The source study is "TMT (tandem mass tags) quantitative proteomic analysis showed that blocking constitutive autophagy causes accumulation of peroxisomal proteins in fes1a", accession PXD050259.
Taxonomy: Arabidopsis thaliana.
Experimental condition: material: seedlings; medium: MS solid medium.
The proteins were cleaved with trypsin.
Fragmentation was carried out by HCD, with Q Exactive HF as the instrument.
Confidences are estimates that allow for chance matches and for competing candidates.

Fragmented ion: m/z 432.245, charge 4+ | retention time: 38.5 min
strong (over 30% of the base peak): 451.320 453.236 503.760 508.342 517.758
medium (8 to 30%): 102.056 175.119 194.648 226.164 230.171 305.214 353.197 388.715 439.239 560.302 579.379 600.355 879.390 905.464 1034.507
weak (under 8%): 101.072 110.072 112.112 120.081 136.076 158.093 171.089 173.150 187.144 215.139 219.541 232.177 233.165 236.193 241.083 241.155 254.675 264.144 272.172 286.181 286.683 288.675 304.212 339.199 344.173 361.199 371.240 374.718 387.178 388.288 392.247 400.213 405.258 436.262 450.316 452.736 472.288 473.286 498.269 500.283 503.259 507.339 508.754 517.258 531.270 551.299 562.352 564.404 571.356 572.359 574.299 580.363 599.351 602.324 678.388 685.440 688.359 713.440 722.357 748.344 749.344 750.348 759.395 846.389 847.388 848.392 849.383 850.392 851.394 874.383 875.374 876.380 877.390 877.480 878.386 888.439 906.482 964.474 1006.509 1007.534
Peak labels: 451.320 y1, 226.164 y1 2+, 508.342 y2, 254.675 y2 2+, 579.379 y3, 288.675 b2 2+, 353.197 b3 2+, 388.715 b4 2+, 905.464 b5, 453.236 b5 2+, 1034.507 b6, 517.758 b6 2+, 574.299 b7 2+, 562.352 y3-NH3, 688.359 b3-NH3, 759.395 b4-NH3, 888.439 b5-NH3, 508.754 b6-H2O 2+, 1006.509 a6, 102.056 E immonium, 305.214 whole tag
Sequence: [TMTpro]-RDEAEEIAGK[TMTpro]
ID confidence: 0.99
Calculated monoisotopic mass: 1724.9554 Da
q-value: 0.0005
Observed mass: 1724.951 Da
Order not fixed by the main ion series: R1-D2